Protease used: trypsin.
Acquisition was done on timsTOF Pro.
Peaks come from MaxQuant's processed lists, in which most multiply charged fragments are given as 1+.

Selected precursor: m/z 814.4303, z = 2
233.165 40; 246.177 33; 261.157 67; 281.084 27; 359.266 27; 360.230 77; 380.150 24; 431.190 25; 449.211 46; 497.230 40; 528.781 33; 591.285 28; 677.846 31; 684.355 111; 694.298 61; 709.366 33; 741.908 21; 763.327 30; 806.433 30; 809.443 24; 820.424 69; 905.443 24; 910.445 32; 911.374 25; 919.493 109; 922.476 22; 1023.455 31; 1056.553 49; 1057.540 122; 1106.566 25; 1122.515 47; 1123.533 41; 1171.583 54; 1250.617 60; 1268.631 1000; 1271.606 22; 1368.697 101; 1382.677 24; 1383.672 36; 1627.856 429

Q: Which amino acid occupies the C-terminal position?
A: That is lysine (K).

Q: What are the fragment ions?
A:
* 1268.63 = y11
* 1627.86 = precursor
* 684.36 = y12(2+)
* 919.49 = y8
* 360.23 = b3
* 820.42 = y7
* 261.16 = b2
* 694.30 = int(PDHVNM)
* 1250.62 = y11-H2O
* 1171.58 = y10
* 1056.55 = y9
* 1123.53 = b10-NH3
* 233.17 = a2
* 1383.67 = b12 13C
* 246.18 = y2
* 528.78 = y9(2+)
* 709.37 = b6
* 359.27 = y3
* 905.44 = b8-NH3
* 1382.68 = b12
* 922.48 = b8

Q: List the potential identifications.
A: FLVPDHVNMSELVK 99%

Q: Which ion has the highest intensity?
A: The ion at m/z 1268.631 is y11, corresponding to the last 11 residues (PDHVNMSELVK), charge 1+.

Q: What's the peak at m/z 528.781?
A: The peak at m/z 528.781 is the ion y9(2+), which here means the last 9 residues (HVNMSELVK), charge 2+.